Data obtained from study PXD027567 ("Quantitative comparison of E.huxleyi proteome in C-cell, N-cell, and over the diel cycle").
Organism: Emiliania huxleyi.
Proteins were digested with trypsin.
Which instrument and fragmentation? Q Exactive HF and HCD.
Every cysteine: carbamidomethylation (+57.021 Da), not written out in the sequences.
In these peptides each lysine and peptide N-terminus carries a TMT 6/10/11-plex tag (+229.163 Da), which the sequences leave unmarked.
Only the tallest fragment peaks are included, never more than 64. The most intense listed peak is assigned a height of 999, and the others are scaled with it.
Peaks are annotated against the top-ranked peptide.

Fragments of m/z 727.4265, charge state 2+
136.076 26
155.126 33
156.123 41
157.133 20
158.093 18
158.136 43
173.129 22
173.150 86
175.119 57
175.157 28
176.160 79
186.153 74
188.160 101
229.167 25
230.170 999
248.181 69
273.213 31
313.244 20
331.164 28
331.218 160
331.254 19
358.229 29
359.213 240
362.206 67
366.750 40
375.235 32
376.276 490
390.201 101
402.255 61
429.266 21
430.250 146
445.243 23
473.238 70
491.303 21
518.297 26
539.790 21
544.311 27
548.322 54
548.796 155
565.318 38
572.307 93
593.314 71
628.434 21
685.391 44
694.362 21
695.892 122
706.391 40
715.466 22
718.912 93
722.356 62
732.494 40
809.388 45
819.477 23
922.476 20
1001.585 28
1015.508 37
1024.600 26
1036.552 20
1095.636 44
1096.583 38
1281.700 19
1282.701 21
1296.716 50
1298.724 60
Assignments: 376.276 is y1 +K; 732.494 is y4 +SLR; 366.750 is y4^2; 1024.600 is y6 +YE; 1095.636 is y7 +A; 548.322 is y7^2; 359.213 is b1 +E; 430.250 is b2 +A; 593.314 is b3 +Y; 722.356 is b4 +E; 809.388 is b5 +S; 922.476 is b6 +L; 539.790 is b7^2 +R; 628.434 is y3-NH3; 715.466 is y4-NH3; 331.218 is a1; 402.255 is a2; 565.318 is a3; 694.362 is a4; 718.912 is p-NH3^2; 136.076 is Y immonium; 230.170 is tag ion
Best candidate: EAYESLRK (near certain)
Mods: only the fixed ones | Chemical formula: C59[13C]8H110N14[15N]2O19 | Theoretical neutral mass: 1452.8342 Da | Mass error: +2.9 ppm | Matched intensity: 58% | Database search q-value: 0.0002 | Protein match: Phosphoribulokinase, chloroplastic (EMIHUDRAFT_432636, R1E1E6) | Location: 366-373 | Species: Emiliania huxleyi | Precursor neutral mass: 1452.838 Da | Residues whose order the peaks leave open: none